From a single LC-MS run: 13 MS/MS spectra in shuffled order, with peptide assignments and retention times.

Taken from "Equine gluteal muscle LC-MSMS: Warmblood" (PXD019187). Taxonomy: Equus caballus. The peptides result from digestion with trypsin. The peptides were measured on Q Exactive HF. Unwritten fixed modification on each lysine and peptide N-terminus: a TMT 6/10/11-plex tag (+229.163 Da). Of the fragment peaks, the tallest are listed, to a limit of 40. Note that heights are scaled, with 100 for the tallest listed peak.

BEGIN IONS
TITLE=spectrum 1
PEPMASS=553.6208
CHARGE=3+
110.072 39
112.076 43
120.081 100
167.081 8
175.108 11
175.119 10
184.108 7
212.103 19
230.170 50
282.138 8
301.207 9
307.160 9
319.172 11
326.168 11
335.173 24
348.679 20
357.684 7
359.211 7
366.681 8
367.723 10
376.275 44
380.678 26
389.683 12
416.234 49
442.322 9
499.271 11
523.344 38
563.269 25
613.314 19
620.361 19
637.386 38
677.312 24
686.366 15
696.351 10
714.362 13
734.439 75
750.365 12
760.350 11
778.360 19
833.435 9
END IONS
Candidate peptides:
  ADM[Oxidation]NTFPNFK (near certain, 99%)
Marked peaks:
mz,ion
120.081,F immonium
734.439,y4
230.170,whole tag
416.234,b2
376.275,y1
523.344,y2
637.386,y3
563.269,b3
677.312,b4
613.314,y8-H2O 2+
620.361,y3-NH3
778.360,b5
212.103,int PN
714.362,b5-CH4SO
750.365,a5
760.350,b5-H2O
499.271,b3-CH4SO
367.723,y4 2+
301.207,b1
359.211,y4-NH3 2+
184.108,int PN-CO
Elution time: 61.7 minutes

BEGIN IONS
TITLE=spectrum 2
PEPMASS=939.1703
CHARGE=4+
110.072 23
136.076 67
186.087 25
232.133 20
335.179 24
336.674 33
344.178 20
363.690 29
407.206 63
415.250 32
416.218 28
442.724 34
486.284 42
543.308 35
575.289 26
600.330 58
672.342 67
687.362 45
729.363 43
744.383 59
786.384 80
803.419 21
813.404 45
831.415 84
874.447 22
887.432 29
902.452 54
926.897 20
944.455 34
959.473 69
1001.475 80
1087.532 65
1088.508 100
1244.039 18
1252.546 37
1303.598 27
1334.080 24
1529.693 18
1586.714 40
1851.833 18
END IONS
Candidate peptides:
  GQAGGSGSAGQYGSDQQHHQGPESQSGGTGGPGGQTGR (near certain, 99%)
Marked peaks:
mz,ion
1088.508,y13
831.415,b8
1001.475,y12
786.384,y9
959.473,b10
672.342,y7
136.076,Y immonium
1087.532,b11
744.383,b7
600.330,b5
902.452,b9
687.362,b6
813.404,b8-H2O
729.363,y8
486.284,b3
1586.714,y18
1252.546,y26 2+
543.308,b4
944.455,y11
336.674,y7 2+
415.250,b2
887.432,y10
1303.598,y15
575.289,y6
186.087,int GQ
1334.080,y27 2+
110.072,H immonium
803.419,a8
1851.833,y20
1244.039,y26-NH3 2+
1529.693,y17
Elution time: 26.3 minutes

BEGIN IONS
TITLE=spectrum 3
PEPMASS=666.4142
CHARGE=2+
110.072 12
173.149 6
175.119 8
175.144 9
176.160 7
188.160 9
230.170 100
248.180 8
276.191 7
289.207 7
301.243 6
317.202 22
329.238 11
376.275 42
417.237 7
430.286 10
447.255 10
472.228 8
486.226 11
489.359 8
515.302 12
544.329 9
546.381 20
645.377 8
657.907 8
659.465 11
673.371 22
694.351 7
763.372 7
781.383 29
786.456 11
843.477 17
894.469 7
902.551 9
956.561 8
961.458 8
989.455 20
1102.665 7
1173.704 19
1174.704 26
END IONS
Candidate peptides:
  SLNELGIK (near certain, 99%)
Marked peaks:
mz,ion
230.170,whole tag
376.275,y1
673.371,b4
317.202,b1
546.381,y3
843.477,b6
786.456,b5
659.465,y4
430.286,b2
544.329,b3
902.551,y6
489.359,y2
956.561,b7
645.377,a4
657.907,precursor-NH3 2+
289.207,a1
Elution time: 62.4 minutes

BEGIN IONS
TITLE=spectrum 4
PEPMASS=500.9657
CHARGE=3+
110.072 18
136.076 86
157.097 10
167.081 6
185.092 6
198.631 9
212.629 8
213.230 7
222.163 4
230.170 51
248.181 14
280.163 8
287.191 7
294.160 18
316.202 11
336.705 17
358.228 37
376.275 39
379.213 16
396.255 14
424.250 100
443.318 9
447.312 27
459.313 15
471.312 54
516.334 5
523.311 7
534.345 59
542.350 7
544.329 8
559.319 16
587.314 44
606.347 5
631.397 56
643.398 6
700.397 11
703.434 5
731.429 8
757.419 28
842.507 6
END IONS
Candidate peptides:
  GHYIGLPSAK (near certain, 99%)
Marked peaks:
mz,ion
424.250,b2
136.076,Y immonium
534.345,y3
631.397,y4
230.170,whole tag
587.314,b3
376.275,y1
757.419,b5
447.312,y2
110.072,H immonium
294.160,b3 2+
559.319,a3
379.213,b5 2+
396.255,a2
316.202,y4 2+
700.397,b4
157.097,int PS-CO
212.629,b2 2+
287.191,b1
185.092,int PS
167.081,int PS-H2O
516.334,y3-H2O
Elution time: 47.5 minutes

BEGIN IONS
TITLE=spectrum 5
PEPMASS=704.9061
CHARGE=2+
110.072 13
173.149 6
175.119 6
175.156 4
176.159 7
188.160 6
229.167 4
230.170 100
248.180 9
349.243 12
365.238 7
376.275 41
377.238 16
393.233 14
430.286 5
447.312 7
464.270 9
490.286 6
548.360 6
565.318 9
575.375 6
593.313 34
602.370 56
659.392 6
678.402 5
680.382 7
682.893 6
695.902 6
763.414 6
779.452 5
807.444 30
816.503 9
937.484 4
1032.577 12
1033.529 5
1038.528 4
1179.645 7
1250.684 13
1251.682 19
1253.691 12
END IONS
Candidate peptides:
  FSELTPEK (near certain, 99%)
Marked peaks:
mz,ion
230.170,whole tag
602.370,y3
376.275,y1
593.313,b3
807.444,b5
377.238,b1
1032.577,y7
349.243,a1
464.270,b2
565.318,a3
816.503,y5
695.902,precursor-H2O 2+
779.452,a5
Probable second peptide in the scan: TFTTQETITNAETAK/3 at m/z 705.38, with y2 447.312, y3 548.360, b4 680.382, b6 937.484, b7 1038.528
Elution time: 60.5 minutes

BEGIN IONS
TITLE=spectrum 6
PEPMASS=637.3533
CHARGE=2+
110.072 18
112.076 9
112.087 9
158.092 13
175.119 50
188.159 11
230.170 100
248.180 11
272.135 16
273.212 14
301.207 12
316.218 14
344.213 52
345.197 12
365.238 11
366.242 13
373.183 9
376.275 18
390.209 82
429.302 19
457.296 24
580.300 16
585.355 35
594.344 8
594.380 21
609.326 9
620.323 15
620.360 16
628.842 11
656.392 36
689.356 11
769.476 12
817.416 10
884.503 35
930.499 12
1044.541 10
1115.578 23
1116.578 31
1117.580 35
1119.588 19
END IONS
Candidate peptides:
  NIQALDTNR (near certain, 99%)
Marked peaks:
mz,ion
230.170,whole tag
390.209,y3
344.213,b1
175.119,y1
656.392,b4
884.503,b6
585.355,b3
457.296,b2
429.302,a2
272.135,y2-NH3
316.218,a1
158.092,y1-NH3
930.499,y8
769.476,b5
628.842,precursor-NH3 2+
689.356,y6
817.416,y7
112.087,R-NH3 immonium
373.183,y3-NH3
Elution time: 42.7 minutes

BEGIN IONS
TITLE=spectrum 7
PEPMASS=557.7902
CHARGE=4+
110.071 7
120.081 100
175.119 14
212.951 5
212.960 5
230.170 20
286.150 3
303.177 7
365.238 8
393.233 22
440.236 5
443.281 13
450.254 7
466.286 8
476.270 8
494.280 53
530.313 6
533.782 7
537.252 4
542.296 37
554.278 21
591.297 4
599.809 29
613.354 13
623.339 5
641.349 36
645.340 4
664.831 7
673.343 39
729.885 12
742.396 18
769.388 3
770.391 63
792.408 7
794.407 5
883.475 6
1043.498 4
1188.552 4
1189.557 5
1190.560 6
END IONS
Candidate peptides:
  YTFEIFDGKDNHQR (near certain, 99%)
Marked peaks:
mz,ion
120.081,F immonium
770.391,b4
494.280,b2
673.343,y9 2+
542.296,y7 2+
641.349,b3
599.809,y8 2+
393.233,b1
554.278,y4
230.170,whole tag
742.396,a4
175.119,y1
613.354,a3
729.885,y10 2+
476.270,b2-H2O
466.286,a2
365.238,a1
110.071,H immonium
303.177,y2
533.782,y7-NH3 2+
664.831,y9-NH3 2+
530.313,int DGK
883.475,b5
623.339,b3-H2O
794.407,y11 2+
440.236,y3
645.340,int DGKD
591.297,y8-NH3 2+
537.252,y4-NH3
286.150,y2-NH3
Elution time: 60.7 minutes

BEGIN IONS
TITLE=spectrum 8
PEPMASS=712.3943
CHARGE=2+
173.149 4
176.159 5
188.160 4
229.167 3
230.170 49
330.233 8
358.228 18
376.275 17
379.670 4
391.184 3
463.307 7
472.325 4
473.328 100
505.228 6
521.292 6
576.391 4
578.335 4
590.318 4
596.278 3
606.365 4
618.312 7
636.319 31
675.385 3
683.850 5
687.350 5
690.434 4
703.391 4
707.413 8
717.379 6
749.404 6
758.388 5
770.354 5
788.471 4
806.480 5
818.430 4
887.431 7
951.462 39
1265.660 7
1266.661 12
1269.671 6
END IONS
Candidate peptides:
  QYDISDPK (near certain, 99%)
Marked peaks:
mz,ion
473.328,y2
230.170,whole tag
951.462,b6
636.319,b3
358.228,b1
376.275,y1
330.233,a1
618.312,b3-H2O
749.404,b4
521.292,b2
703.391,precursor-H2O 2+
788.471,y5
818.430,b5-H2O
675.385,y4
Elution time: 49.5 minutes

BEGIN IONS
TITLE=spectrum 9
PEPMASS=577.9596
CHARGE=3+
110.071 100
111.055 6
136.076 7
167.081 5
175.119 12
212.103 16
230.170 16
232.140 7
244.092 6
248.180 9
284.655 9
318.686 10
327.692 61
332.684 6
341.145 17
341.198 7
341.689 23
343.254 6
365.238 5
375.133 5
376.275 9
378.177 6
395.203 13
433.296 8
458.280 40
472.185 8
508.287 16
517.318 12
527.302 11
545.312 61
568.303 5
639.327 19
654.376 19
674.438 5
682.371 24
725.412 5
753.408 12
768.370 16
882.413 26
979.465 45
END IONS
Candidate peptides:
  LDSHAPNEMLYGR (near certain, 99%)
Marked peaks:
mz,ion
110.071,H immonium
545.312,b3
979.465,y8
458.280,b2
882.413,y7
682.371,b4
341.689,b4 2+
639.327,y5
654.376,a4
341.145,int PNE
230.170,whole tag
768.370,y6
508.287,y4
212.103,int PN
395.203,y3
175.119,y1
753.408,b5
517.318,a3
527.302,b3-H2O
472.185,int PNEM
136.076,Y immonium
232.140,y2
378.177,y3-NH3
244.092,int NE
332.684,b4-H2O 2+
343.254,b1
375.133,int NEM
725.412,a5
Elution time: 52.1 minutes

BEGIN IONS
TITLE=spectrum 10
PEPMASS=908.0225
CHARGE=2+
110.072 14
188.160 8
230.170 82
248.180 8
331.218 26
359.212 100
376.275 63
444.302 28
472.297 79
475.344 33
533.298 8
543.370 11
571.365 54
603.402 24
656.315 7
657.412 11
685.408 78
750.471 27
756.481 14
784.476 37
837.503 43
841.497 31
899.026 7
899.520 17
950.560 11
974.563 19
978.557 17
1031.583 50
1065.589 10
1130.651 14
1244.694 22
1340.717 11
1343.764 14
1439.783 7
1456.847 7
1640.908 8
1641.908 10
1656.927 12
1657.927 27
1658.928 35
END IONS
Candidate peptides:
  EIVNVGHSFQVK (near certain, 99%)
Marked peaks:
mz,ion
359.212,b1
230.170,whole tag
472.297,b2
685.408,b4
376.275,y1
571.365,b3
1031.583,y7
837.503,y5
784.476,b5
475.344,y2
841.497,b6
444.302,a2
750.471,y4
331.218,a1
603.402,y3
1244.694,y9
974.563,y6
978.557,b7
899.520,precursor-NH3 2+
756.481,a5
1130.651,y8
1343.764,y10
110.072,H immonium
1340.717,b10
950.560,a7
657.412,a4
543.370,a3
1065.589,b8
533.298,b8 2+
1456.847,y11
899.026,precursor-H2O 2+
1439.783,b11
Elution time: 56.2 minutes

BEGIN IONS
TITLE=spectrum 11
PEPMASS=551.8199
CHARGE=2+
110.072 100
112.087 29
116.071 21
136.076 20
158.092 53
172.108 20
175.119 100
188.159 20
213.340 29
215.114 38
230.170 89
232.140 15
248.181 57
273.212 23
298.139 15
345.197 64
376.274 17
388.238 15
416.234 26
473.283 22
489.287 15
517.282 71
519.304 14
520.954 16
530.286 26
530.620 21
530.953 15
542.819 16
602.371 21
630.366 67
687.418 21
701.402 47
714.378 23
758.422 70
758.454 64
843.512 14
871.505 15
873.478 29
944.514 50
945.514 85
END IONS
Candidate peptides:
  DATLAGLGR (near certain, 99%)
Marked peaks:
mz,ion
175.119,y1
230.170,whole tag
517.282,b3
758.422,b6
630.366,b4
758.454,y8
345.197,b1
158.092,y1-NH3
701.402,b5
215.114,y2-NH3
112.087,R-NH3 immonium
416.234,b2
473.283,y5
687.418,y7
602.371,a4
542.819,precursor-H2O 2+
232.140,y2
388.238,a2
489.287,a3
871.505,b7
843.512,a7
Elution time: 50.6 minutes

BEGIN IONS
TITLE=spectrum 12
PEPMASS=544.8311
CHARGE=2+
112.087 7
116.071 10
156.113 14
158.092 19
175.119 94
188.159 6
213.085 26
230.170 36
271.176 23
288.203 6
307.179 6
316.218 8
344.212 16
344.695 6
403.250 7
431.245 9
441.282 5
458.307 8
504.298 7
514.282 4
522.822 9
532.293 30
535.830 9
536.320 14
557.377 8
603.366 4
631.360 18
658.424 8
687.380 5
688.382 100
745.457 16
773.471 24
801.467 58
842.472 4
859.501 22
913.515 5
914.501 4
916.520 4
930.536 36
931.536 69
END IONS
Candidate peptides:
  NSTVGLIR (near certain, 99%)
Marked peaks:
mz,ion
688.382,b5
175.119,y1
801.467,b6
230.170,whole tag
532.293,b3
773.471,a6
271.176,y2-NH3
158.092,y1-NH3
631.360,b4
344.212,b1
745.457,y7
536.320,precursor-NH3 2+
431.245,b2
535.830,precursor-H2O 2+
658.424,y6
557.377,y5
458.307,y4
316.218,a1
112.087,R-NH3 immonium
504.298,a3
403.250,a2
288.203,y2
441.282,y4-NH3
514.282,b3-H2O
603.366,a4
Elution time: 42.9 minutes

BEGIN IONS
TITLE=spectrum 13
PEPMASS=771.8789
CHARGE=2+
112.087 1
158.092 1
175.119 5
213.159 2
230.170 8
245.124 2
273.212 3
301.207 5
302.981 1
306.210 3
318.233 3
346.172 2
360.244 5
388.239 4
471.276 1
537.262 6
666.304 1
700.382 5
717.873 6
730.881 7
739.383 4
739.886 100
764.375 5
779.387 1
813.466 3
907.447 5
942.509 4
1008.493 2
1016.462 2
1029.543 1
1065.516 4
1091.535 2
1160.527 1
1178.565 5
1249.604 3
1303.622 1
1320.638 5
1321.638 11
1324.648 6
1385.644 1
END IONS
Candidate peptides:
  ASM[Oxidation]TQLESSTSR (near certain, 99%)
Marked peaks:
mz,ion
739.886,precursor-CH4SO 2+
230.170,whole tag
537.262,y5
301.207,b1
700.382,b5-CH4SO
360.244,a2
907.447,y8
764.375,b5
175.119,y1
1178.565,y11-CH4SO
388.239,b2
942.509,b7-CH4SO
273.212,a1
813.466,b6-CH4SO
1008.493,y9
245.124,y2-NH3
1091.535,y10-CH4SO
346.172,y3-NH3
779.387,y7
158.092,y1-NH3
471.276,b3-CH4SO
112.087,R-NH3 immonium
1029.543,b8-CH4SO
666.304,y6
Elution time: 31.8 minutes